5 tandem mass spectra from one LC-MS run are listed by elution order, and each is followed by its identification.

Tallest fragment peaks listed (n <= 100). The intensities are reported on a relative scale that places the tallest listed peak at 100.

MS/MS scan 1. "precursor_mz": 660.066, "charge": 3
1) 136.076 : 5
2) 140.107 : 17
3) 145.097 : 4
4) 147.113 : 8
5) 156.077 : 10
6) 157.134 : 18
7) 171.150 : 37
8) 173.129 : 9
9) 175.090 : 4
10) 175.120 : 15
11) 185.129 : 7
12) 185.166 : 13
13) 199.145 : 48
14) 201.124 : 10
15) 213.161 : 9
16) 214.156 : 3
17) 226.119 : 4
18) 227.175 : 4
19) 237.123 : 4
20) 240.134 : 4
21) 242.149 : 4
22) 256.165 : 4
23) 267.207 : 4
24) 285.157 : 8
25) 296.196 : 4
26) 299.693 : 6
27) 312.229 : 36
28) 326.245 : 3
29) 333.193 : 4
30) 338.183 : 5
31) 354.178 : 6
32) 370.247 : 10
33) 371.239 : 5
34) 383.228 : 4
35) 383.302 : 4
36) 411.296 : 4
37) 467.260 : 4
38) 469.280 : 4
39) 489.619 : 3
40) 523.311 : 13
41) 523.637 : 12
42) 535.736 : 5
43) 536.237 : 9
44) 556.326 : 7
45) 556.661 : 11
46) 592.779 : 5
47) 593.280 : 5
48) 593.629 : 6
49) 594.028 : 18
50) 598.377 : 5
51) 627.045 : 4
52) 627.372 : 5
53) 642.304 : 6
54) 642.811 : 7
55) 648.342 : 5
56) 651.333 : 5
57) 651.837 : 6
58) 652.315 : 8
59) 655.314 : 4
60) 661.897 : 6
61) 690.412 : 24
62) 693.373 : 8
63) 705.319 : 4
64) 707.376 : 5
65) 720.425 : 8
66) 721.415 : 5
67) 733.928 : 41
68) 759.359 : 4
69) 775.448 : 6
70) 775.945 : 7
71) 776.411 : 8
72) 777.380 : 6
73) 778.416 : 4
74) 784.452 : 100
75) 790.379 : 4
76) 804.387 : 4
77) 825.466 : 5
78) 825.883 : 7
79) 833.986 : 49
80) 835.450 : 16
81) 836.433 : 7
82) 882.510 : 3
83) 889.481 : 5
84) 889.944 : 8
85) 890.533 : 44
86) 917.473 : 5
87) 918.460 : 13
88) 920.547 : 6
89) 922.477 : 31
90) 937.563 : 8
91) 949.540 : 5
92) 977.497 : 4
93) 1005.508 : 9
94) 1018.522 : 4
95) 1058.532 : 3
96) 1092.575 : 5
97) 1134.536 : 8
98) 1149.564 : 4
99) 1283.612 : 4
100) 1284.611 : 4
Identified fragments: {"171.150": "a(2)", "173.129": "internal VT-CO", "175.120": "y(1)", "185.166": "internal VL-CO", "199.145": "b(2)", "201.124": "internal VT", "213.161": "internal VL", "299.693": "y(5)^2", "312.229": "b(3)", "371.239": "y(3)", "383.302": "a(4)", "411.296": "b(4)", "469.280": "y(8)^2", "556.326": "y(16)^3", "556.661": "y(16)^3 isotope", "598.377": "y(5)", "627.045": "y(18)^3", "661.897": "y(12)^2", "690.412": "y(13)^2", "733.928": "y(14)^2", "775.448": "y(15)-H2O^2", "775.945": "y(15)-NH3^2", "784.452": "y(15)^2", "825.466": "y(16)-NH3^2", "833.986": "y(16)^2", "890.533": "y(17)^2", "937.563": "y(8)"}
Call: VVLVTSGGTKVPLEARPVR
Confidence: 99%
Close rivals: none
Modified residues: none
Theoretical neutral mass: 1977.1735 Da
Cleavages seen: 11 of 18
Protein: Phosphopantothenate--cysteine ligase (PPCS, Q9HAB8)
Order taken from the database: G8-V11, P12-E14, A15-R16, P17-V18
Probable co-eluting peptide: AMKDEEKMELQEMQLK [z=3] - y(1) 147.113, y(5) 648.342, y(7) 889.481, y(8) 1018.522, y(9) 1149.564

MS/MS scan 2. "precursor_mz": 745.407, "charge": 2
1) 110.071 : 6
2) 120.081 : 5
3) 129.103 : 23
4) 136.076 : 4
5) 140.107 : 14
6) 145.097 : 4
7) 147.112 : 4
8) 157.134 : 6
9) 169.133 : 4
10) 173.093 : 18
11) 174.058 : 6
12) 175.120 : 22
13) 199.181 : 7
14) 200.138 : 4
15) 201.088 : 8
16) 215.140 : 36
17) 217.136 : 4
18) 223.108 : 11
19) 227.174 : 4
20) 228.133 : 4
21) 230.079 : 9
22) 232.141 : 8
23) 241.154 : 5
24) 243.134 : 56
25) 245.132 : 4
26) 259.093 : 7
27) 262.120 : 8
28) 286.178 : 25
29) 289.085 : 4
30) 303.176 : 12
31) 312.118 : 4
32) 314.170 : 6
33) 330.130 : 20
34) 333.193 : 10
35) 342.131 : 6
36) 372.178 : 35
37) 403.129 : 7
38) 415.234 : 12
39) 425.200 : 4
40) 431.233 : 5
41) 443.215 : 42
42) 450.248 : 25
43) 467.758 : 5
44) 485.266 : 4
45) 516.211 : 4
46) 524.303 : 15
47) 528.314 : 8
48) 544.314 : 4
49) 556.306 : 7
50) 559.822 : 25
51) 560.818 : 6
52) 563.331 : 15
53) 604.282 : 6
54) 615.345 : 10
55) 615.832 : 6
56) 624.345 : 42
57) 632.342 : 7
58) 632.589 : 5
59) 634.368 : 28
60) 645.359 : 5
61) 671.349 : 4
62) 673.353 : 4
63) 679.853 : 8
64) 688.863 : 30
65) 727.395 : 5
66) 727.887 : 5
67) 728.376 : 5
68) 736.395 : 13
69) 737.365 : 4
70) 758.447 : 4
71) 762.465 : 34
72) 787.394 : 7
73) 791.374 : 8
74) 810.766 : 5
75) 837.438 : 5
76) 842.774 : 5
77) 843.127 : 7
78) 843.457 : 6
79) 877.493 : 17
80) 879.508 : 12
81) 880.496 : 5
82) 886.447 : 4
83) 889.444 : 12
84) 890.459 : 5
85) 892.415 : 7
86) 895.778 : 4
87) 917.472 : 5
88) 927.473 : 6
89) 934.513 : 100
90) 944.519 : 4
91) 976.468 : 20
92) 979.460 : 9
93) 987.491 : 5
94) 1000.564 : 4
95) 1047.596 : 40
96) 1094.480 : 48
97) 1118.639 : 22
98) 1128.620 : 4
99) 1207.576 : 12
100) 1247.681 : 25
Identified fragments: {"120.081": "immonium F", "173.093": "internal EA-CO", "175.120": "y(1)", "200.138": "internal KA", "201.088": "internal EA", "215.140": "a(2)", "232.141": "y(2)", "243.134": "b(2)", "259.093": "internal EE", "303.176": "y(3)", "312.118": "internal EEA-H2O", "314.170": "internal EAL", "330.130": "internal EEA", "372.178": "b(3)", "425.200": "b(4)-H2O", "443.215": "b(4)", "450.248": "y(4)", "467.758": "y(9)^2", "524.303": "y(10)^2", "559.822": "y(11)^2", "563.331": "y(5)", "615.832": "y(12)-NH3^2", "624.345": "y(12)^2", "634.368": "y(6)", "679.853": "y(13)-H2O^2", "688.863": "y(13)^2", "736.395": "prec-H2O^2", "762.465": "y(7)", "877.493": "y(8)", "927.473": "b(9)", "934.513": "y(9)", "1047.596": "y(10)", "1118.639": "y(11)", "1247.681": "y(12)"}
Call: IEEALGDKAIFAGR
Confidence: 99%
Close rivals: none
Modified residues: none
Theoretical neutral mass: 1488.7936 Da
Cleavages seen: 13 of 13
Protein: Beta-enolase (ENO3, P13929)
Order taken from the database: none

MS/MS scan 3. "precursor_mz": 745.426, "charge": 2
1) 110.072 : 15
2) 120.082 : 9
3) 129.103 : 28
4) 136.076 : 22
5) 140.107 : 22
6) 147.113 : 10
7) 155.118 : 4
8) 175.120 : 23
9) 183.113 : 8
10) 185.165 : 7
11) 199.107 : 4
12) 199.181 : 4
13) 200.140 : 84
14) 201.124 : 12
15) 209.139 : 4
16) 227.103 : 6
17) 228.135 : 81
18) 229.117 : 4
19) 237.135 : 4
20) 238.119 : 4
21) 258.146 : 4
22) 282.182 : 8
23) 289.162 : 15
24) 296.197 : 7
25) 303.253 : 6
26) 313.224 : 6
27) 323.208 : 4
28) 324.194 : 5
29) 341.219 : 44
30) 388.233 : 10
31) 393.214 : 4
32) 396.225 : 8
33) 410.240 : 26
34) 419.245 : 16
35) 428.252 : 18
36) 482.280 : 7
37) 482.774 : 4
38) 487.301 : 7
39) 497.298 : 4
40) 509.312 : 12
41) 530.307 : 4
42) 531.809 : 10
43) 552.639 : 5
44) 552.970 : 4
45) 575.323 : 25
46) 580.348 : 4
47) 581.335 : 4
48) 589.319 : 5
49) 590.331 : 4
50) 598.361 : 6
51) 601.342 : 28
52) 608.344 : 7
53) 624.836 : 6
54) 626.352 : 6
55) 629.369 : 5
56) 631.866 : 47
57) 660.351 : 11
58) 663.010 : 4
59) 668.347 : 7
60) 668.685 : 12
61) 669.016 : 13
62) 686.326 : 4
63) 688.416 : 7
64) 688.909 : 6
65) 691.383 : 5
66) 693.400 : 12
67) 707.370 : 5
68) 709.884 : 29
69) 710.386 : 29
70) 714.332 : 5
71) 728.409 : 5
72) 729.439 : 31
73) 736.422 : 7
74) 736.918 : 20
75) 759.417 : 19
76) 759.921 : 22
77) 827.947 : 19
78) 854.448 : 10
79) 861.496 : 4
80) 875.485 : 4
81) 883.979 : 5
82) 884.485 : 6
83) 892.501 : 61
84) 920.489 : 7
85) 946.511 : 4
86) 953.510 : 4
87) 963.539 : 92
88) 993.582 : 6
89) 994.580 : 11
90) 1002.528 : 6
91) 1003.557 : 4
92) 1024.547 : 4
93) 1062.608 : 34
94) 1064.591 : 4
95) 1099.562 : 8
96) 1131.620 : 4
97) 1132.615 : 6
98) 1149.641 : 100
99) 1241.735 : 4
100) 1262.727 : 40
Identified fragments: {"136.076": "immonium Y", "175.120": "y(1)", "183.113": "internal LS-H2O", "200.140": "a(2)", "201.124": "internal LS", "228.135": "b(2)", "258.146": "internal SVA", "289.162": "y(3)", "313.224": "a(3)", "323.208": "b(3)-H2O", "324.194": "b(3)-NH3", "341.219": "b(3)", "388.233": "y(4)", "410.240": "b(4)-H2O", "428.252": "b(4)", "487.301": "y(5)", "509.312": "b(5)-H2O", "531.809": "y(10)^2", "575.323": "y(11)^2", "580.348": "b(6)-H2O", "581.335": "b(6)-NH3", "598.361": "b(6)", "601.342": "y(6)", "631.866": "y(12)^2", "729.439": "y(7)", "736.422": "prec-H2O^2", "736.918": "prec-NH3^2", "892.501": "y(8)", "946.511": "y(9)-NH3", "963.539": "y(9)", "1003.557": "b(9)", "1062.608": "y(10)", "1131.620": "y(11)-H2O", "1132.615": "y(11)-NH3", "1149.641": "y(11)", "1262.727": "y(12)"}
Call: NLLSVAYKNVVGGR
Confidence: 99%
Close rivals: none
Modified residues: none
Theoretical neutral mass: 1488.8413 Da
Cleavages seen: 11 of 13
Protein: 14-3-3 protein theta (YWHAQ, P27348)
Order taken from the database: N1-L2

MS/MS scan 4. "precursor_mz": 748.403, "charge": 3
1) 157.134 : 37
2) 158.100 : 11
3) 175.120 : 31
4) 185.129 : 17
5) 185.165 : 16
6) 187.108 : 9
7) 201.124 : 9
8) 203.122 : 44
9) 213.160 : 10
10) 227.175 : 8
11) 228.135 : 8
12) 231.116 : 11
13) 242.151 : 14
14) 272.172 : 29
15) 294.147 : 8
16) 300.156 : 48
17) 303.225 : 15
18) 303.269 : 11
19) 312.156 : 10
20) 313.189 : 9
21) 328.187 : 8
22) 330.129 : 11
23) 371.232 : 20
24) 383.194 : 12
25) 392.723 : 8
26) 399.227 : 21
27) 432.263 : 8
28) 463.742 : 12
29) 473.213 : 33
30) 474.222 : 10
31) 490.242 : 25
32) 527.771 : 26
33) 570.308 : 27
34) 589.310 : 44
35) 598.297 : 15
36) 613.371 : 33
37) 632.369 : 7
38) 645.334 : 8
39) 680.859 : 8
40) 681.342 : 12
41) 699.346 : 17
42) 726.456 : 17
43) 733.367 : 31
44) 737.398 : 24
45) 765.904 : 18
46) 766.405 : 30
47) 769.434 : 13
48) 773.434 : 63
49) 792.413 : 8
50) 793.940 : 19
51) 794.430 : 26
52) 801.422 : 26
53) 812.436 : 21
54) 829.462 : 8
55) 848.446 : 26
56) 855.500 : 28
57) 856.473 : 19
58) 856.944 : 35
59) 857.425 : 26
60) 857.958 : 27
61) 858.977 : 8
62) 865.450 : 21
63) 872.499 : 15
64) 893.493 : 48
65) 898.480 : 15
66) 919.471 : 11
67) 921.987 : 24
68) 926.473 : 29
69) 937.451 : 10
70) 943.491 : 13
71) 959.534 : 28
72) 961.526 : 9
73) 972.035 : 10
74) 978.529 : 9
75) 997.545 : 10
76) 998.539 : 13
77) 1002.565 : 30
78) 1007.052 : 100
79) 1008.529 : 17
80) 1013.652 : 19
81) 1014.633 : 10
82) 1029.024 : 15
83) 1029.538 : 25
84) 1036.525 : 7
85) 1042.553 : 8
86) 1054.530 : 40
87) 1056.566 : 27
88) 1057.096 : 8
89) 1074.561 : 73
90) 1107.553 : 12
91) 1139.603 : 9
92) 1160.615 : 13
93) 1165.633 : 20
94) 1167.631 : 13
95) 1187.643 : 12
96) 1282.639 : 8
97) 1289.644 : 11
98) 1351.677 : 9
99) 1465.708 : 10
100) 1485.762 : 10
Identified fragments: {"175.120": "y(1)", "203.122": "a(2)", "228.135": "internal GGI", "231.116": "b(2)", "242.151": "internal GIA", "313.189": "internal IAQ", "432.263": "y(3)", "645.334": "y(10)^2", "680.859": "y(11)^2", "737.398": "y(12)^2", "793.940": "y(13)^2", "857.958": "y(14)^2", "893.493": "y(15)^2", "961.526": "y(7)", "978.529": "y(17)^2", "998.539": "y(18)-NH3^2", "1007.052": "y(18)^2", "1056.566": "y(19)^2", "1289.644": "y(10)"}
Call: MVGGIAQIIAAQEEMLRKER
Confidence: 99%
Close rivals: none
Modified residues: none
Theoretical neutral mass: 2242.1926 Da
Cleavages seen: 12 of 19
Protein: Talin-1 (TLN1, Q9Y490)
Order taken from the database: G4-I5, A11-E13, E14-R17, K18-E19

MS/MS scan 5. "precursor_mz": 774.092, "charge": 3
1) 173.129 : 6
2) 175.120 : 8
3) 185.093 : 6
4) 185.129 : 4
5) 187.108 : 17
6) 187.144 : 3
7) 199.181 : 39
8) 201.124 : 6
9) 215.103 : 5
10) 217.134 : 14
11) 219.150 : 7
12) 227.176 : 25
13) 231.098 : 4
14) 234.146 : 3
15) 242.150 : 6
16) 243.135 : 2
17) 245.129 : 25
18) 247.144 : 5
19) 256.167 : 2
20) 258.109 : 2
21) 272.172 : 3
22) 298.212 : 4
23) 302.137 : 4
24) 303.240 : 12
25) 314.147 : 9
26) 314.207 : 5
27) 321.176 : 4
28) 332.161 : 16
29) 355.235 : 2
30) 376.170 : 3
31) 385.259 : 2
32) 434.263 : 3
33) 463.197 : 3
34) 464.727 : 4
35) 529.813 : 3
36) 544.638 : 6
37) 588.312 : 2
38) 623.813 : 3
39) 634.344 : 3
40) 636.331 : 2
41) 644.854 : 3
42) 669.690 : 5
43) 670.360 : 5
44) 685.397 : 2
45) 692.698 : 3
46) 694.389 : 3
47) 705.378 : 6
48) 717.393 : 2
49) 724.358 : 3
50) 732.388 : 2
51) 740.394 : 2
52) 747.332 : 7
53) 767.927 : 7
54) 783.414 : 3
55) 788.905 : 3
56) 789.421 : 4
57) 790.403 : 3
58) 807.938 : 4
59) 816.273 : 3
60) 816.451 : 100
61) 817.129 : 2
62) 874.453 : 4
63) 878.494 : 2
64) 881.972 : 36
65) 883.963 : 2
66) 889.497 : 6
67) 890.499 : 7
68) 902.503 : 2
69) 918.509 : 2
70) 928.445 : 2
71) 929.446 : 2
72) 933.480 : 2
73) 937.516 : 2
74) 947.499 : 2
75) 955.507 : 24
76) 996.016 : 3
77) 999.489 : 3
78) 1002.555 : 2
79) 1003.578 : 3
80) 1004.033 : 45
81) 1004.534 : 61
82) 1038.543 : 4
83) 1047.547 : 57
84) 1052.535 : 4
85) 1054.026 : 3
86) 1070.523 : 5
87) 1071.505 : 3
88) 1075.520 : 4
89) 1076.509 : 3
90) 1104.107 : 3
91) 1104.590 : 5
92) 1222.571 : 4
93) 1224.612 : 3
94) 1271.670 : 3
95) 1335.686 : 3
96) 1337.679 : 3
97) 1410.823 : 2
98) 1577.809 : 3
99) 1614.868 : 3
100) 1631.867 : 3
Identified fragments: {"173.129": "internal LS-CO", "175.120": "y(1)", "185.093": "internal SP", "199.181": "a(2)", "201.124": "internal LS", "217.134": "internal PF-CO", "219.150": "internal FV-CO", "227.176": "b(2)", "231.098": "internal TE", "243.135": "internal EL", "245.129": "internal PF", "247.144": "internal FV", "272.172": "y(2)", "314.207": "b(3)", "332.161": "internal SPF", "376.170": "internal PFM", "385.259": "y(3)", "529.813": "y(8)^2", "636.331": "y(10)-NH3^2", "644.854": "y(10)^2", "669.690": "y(16)^3", "694.389": "y(11)^2", "767.927": "y(12)^2", "807.938": "y(13)-NH3^2", "816.451": "y(13)^2", "881.972": "y(14)^2", "933.480": "b(8)", "955.507": "y(15)^2", "1004.033": "y(16)^2", "1004.534": "y(16)^2 isotope", "1038.543": "y(17)-H2O^2", "1047.547": "y(17)^2", "1104.107": "y(18)^2", "1271.670": "y(10)-NH3", "1614.868": "y(13)-NH3"}
Call: LLSPFMPFVTEELFQRLPR
Confidence: 99%
Close rivals: none
Modified residues: none
Theoretical neutral mass: 2319.2449 Da
Cleavages seen: 13 of 18
Protein: Valine--tRNA ligase (VARS1, P26640)
Order taken from the database: T10-E11, E12-R16

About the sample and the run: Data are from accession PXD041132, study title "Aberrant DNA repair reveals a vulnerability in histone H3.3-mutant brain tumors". The sample derives from Homo sapiens. Recorded for this sample: strain: U2OS; material: cells (histone gel bands from total extract). The protease used was trypsin. Fragment spectra were generated by HCD and measured on Q Exactive HF.